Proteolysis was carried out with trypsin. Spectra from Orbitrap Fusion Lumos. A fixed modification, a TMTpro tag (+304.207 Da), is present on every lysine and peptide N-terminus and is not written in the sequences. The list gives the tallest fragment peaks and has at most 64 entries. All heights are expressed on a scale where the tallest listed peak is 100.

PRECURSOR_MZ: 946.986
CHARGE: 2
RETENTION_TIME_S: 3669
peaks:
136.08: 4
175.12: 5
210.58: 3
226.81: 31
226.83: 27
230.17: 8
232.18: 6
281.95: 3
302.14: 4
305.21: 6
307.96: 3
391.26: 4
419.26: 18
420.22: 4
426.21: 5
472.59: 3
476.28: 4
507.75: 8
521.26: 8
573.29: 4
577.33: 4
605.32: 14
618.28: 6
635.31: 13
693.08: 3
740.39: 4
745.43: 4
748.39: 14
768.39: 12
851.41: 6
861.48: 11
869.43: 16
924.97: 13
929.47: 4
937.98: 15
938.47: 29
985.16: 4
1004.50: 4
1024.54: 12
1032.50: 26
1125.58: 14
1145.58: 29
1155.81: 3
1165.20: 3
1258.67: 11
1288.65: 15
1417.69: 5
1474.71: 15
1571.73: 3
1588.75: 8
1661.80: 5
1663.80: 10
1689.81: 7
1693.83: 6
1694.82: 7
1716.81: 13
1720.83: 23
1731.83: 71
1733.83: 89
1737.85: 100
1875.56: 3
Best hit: NGEYTYIINTTSGR
P(correct): 99%
Monoisotopic mass: 1891.9600 Da; Explained intensity: 41%; Bonds covered: 11 of 13; Residues the ladder does not order: T11-G13
Ions assigned: imm(Y) at 136.08; y1 at 175.12; y3-NH3 at 302.14; whole tag at 305.21; a1 at 391.26; b1 at 419.26; y4 at 420.22; b2 at 476.28; y5 at 521.26; a3 at 577.33; b3 at 605.32; y6-NH3 at 618.28; y6 at 635.31; a4 at 740.39; y7 at 748.39; b4 at 768.39; b5-H2O at 851.41; y8 at 861.48; b5 at 869.43; p-H2O++ at 937.98; p-NH3++ at 938.47; a6 at 1004.50; y9 at 1024.54; b6 at 1032.50; y10 at 1125.58; b7 at 1145.58; b8 at 1258.67; y11 at 1288.65; y12 at 1417.69; y13 at 1474.71